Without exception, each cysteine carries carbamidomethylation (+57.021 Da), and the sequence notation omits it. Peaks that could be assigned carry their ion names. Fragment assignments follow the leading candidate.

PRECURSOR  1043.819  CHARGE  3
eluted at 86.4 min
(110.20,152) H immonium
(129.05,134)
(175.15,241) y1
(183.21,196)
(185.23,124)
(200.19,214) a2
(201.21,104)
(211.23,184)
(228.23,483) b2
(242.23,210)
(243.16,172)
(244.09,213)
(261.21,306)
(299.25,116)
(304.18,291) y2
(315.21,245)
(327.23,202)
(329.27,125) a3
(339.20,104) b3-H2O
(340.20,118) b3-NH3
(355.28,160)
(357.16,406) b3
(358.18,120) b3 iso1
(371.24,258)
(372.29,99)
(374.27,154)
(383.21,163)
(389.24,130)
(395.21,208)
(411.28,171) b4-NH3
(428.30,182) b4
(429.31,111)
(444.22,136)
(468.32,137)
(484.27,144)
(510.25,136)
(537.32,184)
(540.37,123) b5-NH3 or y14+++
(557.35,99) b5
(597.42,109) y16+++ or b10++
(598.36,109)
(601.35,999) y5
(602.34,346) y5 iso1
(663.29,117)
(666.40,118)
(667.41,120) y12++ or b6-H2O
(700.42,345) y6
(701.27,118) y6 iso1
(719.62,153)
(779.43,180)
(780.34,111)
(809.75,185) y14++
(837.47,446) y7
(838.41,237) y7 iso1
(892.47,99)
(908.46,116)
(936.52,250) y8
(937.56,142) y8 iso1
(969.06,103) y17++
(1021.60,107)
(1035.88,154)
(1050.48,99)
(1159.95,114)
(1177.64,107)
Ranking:
1) LNEAEQVM[Oxidation]DM[Oxidation]FGDHFGLNIVHVPAEER, probability 0.99
Modifications: oxidation on M8 and oxidation on M10; Observed mass: 3128.435 Da

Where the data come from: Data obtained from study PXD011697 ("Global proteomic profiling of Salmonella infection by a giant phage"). The protease here was trypsin. Spectra from Orbitrap Fusion Lumos. Fragment tolerance: 0.5 m/z.